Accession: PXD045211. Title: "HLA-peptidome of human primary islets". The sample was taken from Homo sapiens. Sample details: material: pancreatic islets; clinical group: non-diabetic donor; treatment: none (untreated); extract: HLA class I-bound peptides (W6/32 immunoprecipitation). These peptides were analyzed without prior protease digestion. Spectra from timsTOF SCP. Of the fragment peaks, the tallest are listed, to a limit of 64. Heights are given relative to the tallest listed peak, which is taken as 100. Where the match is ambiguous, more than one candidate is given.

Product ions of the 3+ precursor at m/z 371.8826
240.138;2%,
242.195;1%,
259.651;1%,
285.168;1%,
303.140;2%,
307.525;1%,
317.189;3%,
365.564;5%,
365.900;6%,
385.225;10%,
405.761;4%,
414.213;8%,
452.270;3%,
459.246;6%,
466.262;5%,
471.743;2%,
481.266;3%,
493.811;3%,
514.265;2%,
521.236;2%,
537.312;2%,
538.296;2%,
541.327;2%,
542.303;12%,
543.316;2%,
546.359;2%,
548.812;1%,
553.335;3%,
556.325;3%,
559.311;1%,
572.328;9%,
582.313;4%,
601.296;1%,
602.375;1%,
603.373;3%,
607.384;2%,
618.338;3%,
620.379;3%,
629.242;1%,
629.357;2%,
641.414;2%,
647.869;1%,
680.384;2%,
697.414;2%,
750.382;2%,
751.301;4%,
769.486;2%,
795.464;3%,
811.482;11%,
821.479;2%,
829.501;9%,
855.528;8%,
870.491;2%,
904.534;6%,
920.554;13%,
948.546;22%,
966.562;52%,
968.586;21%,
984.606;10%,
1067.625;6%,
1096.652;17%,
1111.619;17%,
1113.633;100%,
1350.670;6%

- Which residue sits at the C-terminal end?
  The residue is phenylalanine (F).

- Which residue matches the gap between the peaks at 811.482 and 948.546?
  That is a gap of 137.064, so it matches histidine (H) (residue mass 137.059).

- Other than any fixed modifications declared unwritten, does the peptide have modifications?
  Modifications to report: none.

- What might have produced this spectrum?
  GRAEKIRHF (confidence 99%)

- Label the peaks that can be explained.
  285.168: b3 | 303.140: y2 | 414.213: b4 | 459.246: y3 | 466.262: b8-NH3^2 | 542.303: b5 | 543.316: b5 13C | 572.328: y4 | 811.482: b7 | 920.554: a8 | 948.546: b8 | 1113.633: precursor

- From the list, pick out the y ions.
  y2, y3 and y4.

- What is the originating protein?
  DNA ligase 4 (LIG4, P49917), residues 31 to 39.

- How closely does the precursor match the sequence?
  A theoretical m/z of 371.8807 puts the error at +5.1 ppm.